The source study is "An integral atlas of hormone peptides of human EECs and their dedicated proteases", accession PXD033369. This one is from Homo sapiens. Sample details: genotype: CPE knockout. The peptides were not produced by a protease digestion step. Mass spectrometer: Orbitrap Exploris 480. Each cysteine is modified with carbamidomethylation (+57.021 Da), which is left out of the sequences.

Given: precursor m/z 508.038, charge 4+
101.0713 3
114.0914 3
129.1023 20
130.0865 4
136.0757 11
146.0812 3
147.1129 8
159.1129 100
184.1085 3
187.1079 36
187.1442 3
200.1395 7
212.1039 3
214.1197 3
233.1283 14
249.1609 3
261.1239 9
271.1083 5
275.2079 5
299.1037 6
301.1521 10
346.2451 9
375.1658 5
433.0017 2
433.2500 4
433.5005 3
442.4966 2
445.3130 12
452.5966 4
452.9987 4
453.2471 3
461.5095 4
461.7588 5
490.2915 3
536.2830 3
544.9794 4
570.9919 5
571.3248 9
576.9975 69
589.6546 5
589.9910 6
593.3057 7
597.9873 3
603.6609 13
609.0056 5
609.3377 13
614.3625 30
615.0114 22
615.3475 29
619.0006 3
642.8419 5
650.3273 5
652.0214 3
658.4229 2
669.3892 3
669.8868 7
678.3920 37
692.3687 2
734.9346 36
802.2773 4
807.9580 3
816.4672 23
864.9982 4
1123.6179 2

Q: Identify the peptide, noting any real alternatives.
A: SVNPYLQGQRLDNVVAKK, almost certain

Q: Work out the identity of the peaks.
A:
| m/z | ion |
|---|---|
| 101.0713 | imm Q |
| 129.1023 | y1-H2O |
| 130.0865 | y1-NH3 |
| 136.0757 | imm Y |
| 147.1129 | y1 |
| 159.1129 | a2 |
| 184.1085 | internal NP-CO |
| 187.1079 | b2 |
| 200.1395 | internal AK |
| 212.1039 | internal NP |
| 214.1197 | internal VN |
| 233.1283 | internal PY-CO |
| 261.1239 | internal PY |
| 275.2079 | y2 |
| 301.1521 | b3 |
| 346.2451 | y3 |
| 375.1658 | internal NPY |
| 433.0017 | y15++++ |
| 433.2500 | y15++++ M+1 |
| 433.5005 | y15++++ M+2 |
| 445.3130 | y4 |
| 452.5966 | y12+++ |
| 461.5095 | y16++++ |
| 461.7588 | y16++++ M+1 |
| 490.2915 | y13+++ |
| 576.9975 | y15+++ |
| 614.3625 | y11++ |
| 615.0114 | y16+++ |
| 615.3475 | y16+++ M+1 |
| 658.4229 | y6 |
| 669.3892 | y12-H2O++ |
| 678.3920 | y12++ |
| 734.9346 | y13++ |
| 807.9580 | y14-NH3++ |
| 816.4672 | y14++ |
| 864.9982 | y15++ |